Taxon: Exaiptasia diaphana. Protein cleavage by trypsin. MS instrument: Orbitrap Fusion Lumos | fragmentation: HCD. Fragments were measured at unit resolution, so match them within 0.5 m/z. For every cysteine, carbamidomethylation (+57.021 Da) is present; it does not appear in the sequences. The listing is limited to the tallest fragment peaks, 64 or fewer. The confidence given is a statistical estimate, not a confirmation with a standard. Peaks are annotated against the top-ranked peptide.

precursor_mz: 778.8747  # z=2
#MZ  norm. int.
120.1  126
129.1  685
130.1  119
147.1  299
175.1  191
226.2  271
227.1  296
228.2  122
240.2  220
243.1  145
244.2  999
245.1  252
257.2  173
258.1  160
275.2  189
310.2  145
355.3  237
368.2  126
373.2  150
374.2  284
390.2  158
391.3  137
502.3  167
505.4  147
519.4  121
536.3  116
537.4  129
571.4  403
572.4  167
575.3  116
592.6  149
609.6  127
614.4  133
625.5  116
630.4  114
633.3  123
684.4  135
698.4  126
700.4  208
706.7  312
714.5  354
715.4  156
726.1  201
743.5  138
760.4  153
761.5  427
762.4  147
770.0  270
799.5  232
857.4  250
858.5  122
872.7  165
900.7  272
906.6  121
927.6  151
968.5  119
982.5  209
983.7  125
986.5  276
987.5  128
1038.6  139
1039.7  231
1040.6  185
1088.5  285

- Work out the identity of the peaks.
  147.1: y1 | 244.2: y2 | 373.2: y3 | 571.4: y5 | 700.4: y6 | 799.5: y7 | 927.6: y8 | 592.6: y10 2+ | 714.5: y12 2+ | 130.1: b1 | 245.1: b2 | 374.2: b3 | 502.3: b4 | 630.4: b5 | 857.4: b7 | 986.5: b8 | 129.1: y1-H2O | 226.2: y2-H2O | 355.3: y3-H2O | 1038.6: y9-NH3 | 227.1: b2-H2O | 968.5: b8-H2O | 770.0: p-H2O 2+ | 572.4: y5 13C | 858.5: b7 13C | 987.5: b8 13C

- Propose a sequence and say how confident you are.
  (+42.01)-SDEQQKVEPTEPK
Confidence in the match: 0.99